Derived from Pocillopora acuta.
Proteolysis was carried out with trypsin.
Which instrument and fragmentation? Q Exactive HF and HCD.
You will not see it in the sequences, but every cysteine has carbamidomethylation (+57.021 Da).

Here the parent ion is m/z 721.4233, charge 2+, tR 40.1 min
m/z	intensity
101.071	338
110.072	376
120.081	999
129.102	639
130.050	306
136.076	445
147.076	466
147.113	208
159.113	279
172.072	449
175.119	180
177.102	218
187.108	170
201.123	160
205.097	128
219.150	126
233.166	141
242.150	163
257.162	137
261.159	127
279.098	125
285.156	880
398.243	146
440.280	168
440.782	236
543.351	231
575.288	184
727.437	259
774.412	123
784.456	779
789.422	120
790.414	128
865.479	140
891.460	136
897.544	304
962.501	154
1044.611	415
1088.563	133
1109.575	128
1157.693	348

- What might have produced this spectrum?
  - NGIIFIGPSPSIVK, 99%

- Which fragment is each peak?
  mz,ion
120.081,imm F
285.156,b(3)
784.456,y(8)
129.102,y(1)-H2O
172.072,b(2)
1044.611,y(10)
1157.693,y(11)
897.544,y(9)
727.437,y(7)
543.351,y(5)
147.113,y(1)
201.123,int. SI
398.243,b(4)
233.166,int. IF-CO
257.162,a(3)
261.159,int. IF

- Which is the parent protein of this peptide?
  Pyruvate carboxylase (pdam_00006528, A0A3M6THW2, Pocillopora damicornis), residues 146 to 159; it is shared, with other genes numbering 1.